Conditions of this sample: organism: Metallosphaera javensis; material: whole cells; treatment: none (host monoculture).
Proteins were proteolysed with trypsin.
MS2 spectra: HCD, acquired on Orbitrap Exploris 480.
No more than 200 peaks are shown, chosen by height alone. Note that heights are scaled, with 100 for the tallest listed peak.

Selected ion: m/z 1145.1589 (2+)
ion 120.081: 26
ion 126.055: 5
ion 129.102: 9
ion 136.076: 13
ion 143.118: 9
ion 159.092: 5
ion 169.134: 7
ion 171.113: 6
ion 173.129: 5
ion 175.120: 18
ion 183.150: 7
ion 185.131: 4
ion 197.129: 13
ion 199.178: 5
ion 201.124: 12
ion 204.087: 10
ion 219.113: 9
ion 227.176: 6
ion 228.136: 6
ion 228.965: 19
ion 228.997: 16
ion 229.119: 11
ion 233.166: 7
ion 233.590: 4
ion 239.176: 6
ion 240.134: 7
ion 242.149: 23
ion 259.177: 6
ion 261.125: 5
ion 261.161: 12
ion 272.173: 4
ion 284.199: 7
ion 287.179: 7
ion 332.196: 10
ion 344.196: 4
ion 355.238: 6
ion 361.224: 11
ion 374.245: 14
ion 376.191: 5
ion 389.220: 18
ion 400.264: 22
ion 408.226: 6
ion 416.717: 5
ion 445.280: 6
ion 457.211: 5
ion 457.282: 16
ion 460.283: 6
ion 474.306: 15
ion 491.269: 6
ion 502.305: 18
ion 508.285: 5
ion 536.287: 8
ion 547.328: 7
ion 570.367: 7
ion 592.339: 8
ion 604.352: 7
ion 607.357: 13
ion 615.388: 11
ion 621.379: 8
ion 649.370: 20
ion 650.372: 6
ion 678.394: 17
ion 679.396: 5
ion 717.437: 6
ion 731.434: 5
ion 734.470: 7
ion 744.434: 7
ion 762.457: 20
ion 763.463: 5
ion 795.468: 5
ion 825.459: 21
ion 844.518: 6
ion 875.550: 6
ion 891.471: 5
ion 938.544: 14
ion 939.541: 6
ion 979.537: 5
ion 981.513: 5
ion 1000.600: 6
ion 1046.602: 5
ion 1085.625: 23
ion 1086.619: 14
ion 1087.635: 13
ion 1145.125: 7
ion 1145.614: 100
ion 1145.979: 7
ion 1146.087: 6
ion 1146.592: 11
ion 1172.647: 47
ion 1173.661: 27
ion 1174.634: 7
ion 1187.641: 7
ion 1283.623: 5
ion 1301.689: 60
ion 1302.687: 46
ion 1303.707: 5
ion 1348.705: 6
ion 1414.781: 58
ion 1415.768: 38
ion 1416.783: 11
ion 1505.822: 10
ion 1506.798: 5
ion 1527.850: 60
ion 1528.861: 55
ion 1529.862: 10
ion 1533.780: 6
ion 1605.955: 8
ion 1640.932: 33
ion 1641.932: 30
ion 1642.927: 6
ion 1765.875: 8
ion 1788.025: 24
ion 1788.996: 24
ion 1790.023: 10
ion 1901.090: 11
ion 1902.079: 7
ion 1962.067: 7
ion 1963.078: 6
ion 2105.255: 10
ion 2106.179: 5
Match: GLAFLFILLESFLFAFALTR (near certain, 99%)
Chemical formula: C116H173N23O25
Calculated mass: 2288.2973 Da
Mass error: +2.6 ppm
Bond coverage: 17 of 19
Observed mass: 2288.303 Da
Order taken from the database: G1-L2, L18-T19
Annotation: 1527.850 -> y13, 1301.689 -> y11, 1414.781 -> y12, 1528.861 -> y13 isotope, 1172.647 -> y10, 1302.687 -> y11 isotope, 1640.932 -> y14, 1641.932 -> y14 isotope, 120.081 -> imm F, 1788.025 -> y15, 1085.625 -> y9, 242.149 -> b3, 825.459 -> y7, 649.370 -> b6, 762.457 -> b7, 502.305 -> b5, 389.220 -> b4, 175.120 -> y1, 678.394 -> y6, 474.306 -> a5, 1086.619 -> y9 isotope, 938.544 -> y8, 374.245 -> internal LFI, 607.357 -> y5, 261.161 -> internal FL, 1901.090 -> b17, 361.224 -> a4, 1529.862 -> y13 2nd isotope, 332.196 -> internal LAF, 219.113 -> internal AF, 143.118 -> a2, 621.379 -> a6, 1902.079 -> b17 isotope, 233.166 -> internal FL-CO, 744.434 -> b7-H2O, 171.113 -> b2, 227.176 -> internal IL, 875.550 -> b8, 445.280 -> internal LAFL, 939.541 -> y8 isotope, 1642.927 -> y14 2nd isotope, 408.226 -> internal FLF, 650.372 -> b6 isotope, 460.283 -> y4, 763.463 -> b7 isotope, 679.396 -> y6 isotope, 185.131 -> internal LA